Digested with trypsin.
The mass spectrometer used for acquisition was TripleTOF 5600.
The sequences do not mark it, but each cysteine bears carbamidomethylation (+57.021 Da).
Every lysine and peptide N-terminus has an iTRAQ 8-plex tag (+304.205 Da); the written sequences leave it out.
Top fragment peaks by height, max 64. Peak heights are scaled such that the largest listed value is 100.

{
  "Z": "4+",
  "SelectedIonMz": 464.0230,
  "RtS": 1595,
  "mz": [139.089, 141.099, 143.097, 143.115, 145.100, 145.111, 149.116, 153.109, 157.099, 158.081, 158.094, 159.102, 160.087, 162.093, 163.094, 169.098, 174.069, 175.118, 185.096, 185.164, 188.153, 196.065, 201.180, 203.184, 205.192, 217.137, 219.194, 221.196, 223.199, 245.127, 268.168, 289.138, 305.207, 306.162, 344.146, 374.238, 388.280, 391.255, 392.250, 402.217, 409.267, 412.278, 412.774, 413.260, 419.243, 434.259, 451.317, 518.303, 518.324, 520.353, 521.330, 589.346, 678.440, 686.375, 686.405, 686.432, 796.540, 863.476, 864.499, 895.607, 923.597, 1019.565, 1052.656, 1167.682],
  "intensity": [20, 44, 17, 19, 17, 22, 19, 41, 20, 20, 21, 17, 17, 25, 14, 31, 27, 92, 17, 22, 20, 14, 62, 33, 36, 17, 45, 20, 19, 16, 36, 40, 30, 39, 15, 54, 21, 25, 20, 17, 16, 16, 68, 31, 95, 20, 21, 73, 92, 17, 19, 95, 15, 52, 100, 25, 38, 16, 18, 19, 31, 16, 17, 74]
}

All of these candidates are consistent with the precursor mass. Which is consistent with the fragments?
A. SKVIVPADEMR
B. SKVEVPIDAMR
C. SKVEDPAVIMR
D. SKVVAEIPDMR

Pick C, SKVEDPAVIMR. Matches among the b and y ions: 5 for A, 6 for B, 11 for C and 5 for D.

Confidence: secure
Annotation: y1 (175.118), y2 (306.162), y3 (419.243), y4 (518.303), y5 (589.346), y6 (686.405), b1 (392.250), b2^2+ (412.774), b3 (923.597), b4 (1052.656), b5 (1167.682), y1-NH3 (158.094), y2-NH3 (289.138), y3-NH3 (402.217), b4-NH3^2+ (518.324), a2 (796.540), a3 (895.607), PA internal (169.098), PAV internal (268.168), VED internal (344.146)